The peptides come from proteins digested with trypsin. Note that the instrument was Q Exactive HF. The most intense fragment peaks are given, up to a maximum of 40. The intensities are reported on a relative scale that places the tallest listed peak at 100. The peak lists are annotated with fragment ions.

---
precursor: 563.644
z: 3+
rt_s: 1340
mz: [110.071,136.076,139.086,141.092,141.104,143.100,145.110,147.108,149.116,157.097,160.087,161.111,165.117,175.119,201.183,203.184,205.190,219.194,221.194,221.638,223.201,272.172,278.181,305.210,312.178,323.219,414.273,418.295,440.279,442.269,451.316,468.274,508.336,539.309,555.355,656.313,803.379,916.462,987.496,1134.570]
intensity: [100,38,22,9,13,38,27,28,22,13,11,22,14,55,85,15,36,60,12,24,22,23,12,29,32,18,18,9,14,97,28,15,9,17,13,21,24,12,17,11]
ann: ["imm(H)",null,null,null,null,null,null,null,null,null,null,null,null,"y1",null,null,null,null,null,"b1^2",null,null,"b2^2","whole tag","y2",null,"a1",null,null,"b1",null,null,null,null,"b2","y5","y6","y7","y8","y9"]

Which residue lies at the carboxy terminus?
R (arginine).

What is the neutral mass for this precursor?
1687.910 Da; that is (m/z − 1.00728) times 3.

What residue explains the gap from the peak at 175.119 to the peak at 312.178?
Observed 137.059, residue mass 137.059, matched to histidine (H).

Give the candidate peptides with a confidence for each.
1. (itraq8)-HIFALFNTEHR, probability 0.99